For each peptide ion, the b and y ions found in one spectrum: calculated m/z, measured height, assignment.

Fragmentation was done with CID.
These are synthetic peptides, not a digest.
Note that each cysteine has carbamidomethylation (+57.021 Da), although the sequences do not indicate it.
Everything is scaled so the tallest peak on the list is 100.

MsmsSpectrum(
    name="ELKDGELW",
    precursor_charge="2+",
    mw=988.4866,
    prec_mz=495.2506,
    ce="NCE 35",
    x=np.array([205.10,243.13,272.14,318.18,371.23,374.19,393.21,430.73,447.22,486.26,504.25,543.28,619.27,672.32,747.37,785.40]),
    y=np.array([76,5,6,31,2,1,11,4,3,100,1,8,7,2,15,25]),
    ion=["y1","b2","b5++","y2","b3","y6++","b7++","y7++","y3","b4","y4","b5","y5","b6","y6","b7"]
)

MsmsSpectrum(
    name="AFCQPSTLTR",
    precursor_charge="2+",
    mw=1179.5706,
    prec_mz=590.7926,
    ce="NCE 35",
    x=np.array([175.12,219.11,276.17,289.17,379.14,389.25,481.74,490.30,507.20,555.27,577.33,604.25,674.38,691.29,792.33,802.44,905.42,962.47,1006.47]),
    y=np.array([1,4,3,19,24,4,79,4,24,6,4,1,100,2,2,30,3,14,2]),
    ion=["y1","b2","y2","y5++","b3","y3","y8++","y4","b4","y9++","y5","b5","y6","b6","b7","y7","b8","y8","b9"]
)

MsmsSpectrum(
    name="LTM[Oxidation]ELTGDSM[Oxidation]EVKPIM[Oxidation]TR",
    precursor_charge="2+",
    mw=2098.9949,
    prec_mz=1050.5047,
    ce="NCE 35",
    x=np.array([423.20,633.34,761.43,762.37,860.50,877.40,943.44,989.54,1223.61,1240.51,1339.58,1395.66,1467.67,1496.71]),
    y=np.array([7,100,33,7,33,20,20,13,60,13,27,20,13,13]),
    ion=["y3","y5","y6","b7","y7","b8","y16++","y8","y10","b11","b12","y12","b13","y13"]
)

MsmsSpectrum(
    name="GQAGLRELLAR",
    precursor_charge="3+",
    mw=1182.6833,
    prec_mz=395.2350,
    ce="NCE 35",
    x=np.array([186.09,246.16,257.12,359.24,379.24,413.23,435.78,464.29,499.81]),
    y=np.array([12,1,4,4,2,3,2,29,100]),
    ion=["b2","y2","b3","y3","y6++","b8++","y7++","y8++","y9++"]
)

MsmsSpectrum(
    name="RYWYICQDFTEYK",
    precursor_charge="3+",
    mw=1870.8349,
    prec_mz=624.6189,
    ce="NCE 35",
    x=np.array([253.63,270.64,310.18,320.17,335.16,344.17,391.70,401.68,439.22,465.71,471.72,506.25,535.75,540.27,545.73,593.26,602.27,666.80,669.31,683.80,687.33,717.32,776.84,781.84,782.40,802.36,863.37,930.42,942.43,1090.45,1203.54]),
    y=np.array([1,2,15,3,5,3,19,3,10,17,28,12,27,21,52,38,63,17,64,9,21,14,5,10,100,36,26,43,10,34,2]),
    ion=["b3++","y4++","y2","b2","b4++","y5++","b5++","y6++","y3","y7++","b6++","b3","b7++","y4","y8++","b8++","y9++","b9++","b4","y10++","y5","b10++","y11++","b11++","b5","y6","b12++","y7","b6","y8","y9"]
)

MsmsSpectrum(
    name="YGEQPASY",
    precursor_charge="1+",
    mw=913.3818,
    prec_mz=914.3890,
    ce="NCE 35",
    x=np.array([269.11,340.15,350.13,437.20,478.19,565.26,575.25,646.28,694.30,733.32,751.33]),
    y=np.array([3,2,6,100,27,10,4,28,1,49,2]),
    ion=["y2","y3","b3","y4","b4","y5","b5","b6","y6","b7","y7"]
)

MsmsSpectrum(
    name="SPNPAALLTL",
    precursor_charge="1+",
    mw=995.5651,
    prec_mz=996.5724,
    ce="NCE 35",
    x=np.array([467.22,538.26,651.35,698.44,764.43,812.49,865.48]),
    y=np.array([9,13,41,21,100,4,57]),
    ion=["b5","b6","b7","y7","b8","y8","b9"]
)